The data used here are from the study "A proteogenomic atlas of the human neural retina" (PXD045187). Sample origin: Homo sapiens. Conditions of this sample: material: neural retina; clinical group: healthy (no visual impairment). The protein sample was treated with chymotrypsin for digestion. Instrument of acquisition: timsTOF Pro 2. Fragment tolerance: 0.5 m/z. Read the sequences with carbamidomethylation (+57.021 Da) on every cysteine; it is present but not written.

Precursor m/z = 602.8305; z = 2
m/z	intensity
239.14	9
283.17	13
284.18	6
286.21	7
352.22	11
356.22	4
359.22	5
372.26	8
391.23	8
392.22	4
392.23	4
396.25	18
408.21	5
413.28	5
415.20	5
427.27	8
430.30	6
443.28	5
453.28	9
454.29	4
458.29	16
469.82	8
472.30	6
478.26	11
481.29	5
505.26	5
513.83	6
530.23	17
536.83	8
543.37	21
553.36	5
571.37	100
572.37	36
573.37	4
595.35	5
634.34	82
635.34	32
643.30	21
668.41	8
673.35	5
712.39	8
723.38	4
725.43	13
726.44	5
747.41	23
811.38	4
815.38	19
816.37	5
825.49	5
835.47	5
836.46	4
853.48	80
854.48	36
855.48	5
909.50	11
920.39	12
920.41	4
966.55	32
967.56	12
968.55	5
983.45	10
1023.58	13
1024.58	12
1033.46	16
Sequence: KTEVLPGQLGY (firm, 99%)
Molecular formula: C55H89N13O17
Calculated mass: 1203.6499 Da
Protein match: Retinol-binding protein 3 (RBP3, P10745)
Protein positions: 735-745
Species: Homo sapiens
Neutral mass: 1203.646 Da
Residues whose order the peaks leave open: K1-E3
Matched peaks: 239.14 [y2] | 352.22 [y3] | 359.22 [b3] | 430.30 [a4] | 458.29 [b4] | 543.37 [a5] | 553.36 [b5-H2O] | 571.37 [b5] | 572.37 [b5 M+1] | 634.34 [y6] | 635.34 [y6 M+1] | 668.41 [b6] | 725.43 [b7] | 726.44 [b7 M+1] | 747.41 [y7] | 825.49 [a8] | 835.47 [b8-H2O] | 853.48 [b8] | 854.48 [b8 M+1] | 966.55 [b9] | 967.56 [b9 M+1] | 1023.58 [b10]